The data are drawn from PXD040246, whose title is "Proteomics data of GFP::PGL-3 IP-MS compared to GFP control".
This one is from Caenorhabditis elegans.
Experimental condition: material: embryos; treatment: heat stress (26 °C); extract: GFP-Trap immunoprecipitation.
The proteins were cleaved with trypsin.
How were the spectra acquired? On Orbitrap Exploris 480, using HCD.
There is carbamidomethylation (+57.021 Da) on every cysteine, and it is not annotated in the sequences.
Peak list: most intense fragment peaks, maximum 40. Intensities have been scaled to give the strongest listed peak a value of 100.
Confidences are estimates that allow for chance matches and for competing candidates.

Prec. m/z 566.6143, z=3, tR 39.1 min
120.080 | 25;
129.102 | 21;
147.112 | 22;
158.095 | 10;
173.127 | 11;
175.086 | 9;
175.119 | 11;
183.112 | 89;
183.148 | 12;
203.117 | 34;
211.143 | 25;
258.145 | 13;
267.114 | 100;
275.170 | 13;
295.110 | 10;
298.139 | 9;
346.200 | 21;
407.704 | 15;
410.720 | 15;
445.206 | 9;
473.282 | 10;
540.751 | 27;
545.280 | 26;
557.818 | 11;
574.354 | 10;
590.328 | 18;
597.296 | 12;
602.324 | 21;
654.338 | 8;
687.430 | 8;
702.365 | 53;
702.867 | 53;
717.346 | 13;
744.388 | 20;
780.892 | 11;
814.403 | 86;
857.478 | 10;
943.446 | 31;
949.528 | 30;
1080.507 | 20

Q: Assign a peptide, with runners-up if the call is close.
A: M[Oxidation]FPLIHEPDEGLQR, 99%

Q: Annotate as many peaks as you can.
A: {"imm F": 120.080, "y1-NH3": 158.095, "y1": 175.119, "PL-CO internal": 183.148, "PL internal": 211.143, "a2": 267.114, "b2": 295.110, "y7++": 407.704, "y4": 473.282, "y9++": 540.751, "p-CH4SO+++": 545.280, "PLIHE internal": 590.328, "y10++": 597.296, "y5": 602.324, "y12++": 702.365, "y12++ 13C": 702.867, "y6": 717.346, "y7": 814.403, "y8": 943.446, "y9": 1080.507}